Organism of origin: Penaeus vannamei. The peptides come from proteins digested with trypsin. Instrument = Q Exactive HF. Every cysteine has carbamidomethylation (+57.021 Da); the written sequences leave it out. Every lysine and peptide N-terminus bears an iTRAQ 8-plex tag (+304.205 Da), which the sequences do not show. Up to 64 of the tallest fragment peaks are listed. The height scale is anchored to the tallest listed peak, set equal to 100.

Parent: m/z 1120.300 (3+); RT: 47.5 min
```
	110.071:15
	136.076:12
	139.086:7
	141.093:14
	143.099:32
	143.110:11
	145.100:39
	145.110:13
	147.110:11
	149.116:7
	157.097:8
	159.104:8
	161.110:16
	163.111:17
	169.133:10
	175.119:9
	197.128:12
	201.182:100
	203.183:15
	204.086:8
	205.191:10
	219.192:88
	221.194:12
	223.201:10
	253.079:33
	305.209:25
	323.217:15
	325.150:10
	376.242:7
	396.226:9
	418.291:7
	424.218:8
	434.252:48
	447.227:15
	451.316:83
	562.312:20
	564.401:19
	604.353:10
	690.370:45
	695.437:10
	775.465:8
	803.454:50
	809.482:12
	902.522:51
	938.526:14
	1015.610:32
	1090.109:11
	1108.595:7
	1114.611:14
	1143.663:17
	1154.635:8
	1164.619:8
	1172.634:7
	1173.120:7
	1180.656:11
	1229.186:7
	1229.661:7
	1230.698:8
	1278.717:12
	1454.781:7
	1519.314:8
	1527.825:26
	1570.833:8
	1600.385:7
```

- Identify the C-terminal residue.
  It is lysine (K).

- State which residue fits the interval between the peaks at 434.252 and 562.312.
  Measured gap 128.060 versus residue mass 128.059: a match to glutamine (Q).

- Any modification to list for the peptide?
  No, there is none to report.

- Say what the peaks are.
  y1 = 451.32 | y2 = 564.40 | y3 = 695.44 | y4 = 809.48 | y5 = 938.53 | y7 = 1180.66 | y15^2 = 1108.60 | y16^2 = 1172.63 | y17^2 = 1229.19 | y18^2 = 1278.72 | b1 = 434.25 | b2 = 562.31 | b3 = 690.37 | b4 = 803.45 | b5 = 902.52 | b6 = 1015.61 | b7 = 1143.66 | b8 = 1230.70 | b15^2 = 1090.11 | b16^2 = 1154.64 | b21^2 = 1454.78 | b12-NH3 = 1527.83 | a4 = 775.47 | prec-NH3^3 = 1114.61

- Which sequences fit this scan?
  - EQQIVIQSSGGLSKDEIENMIK, very high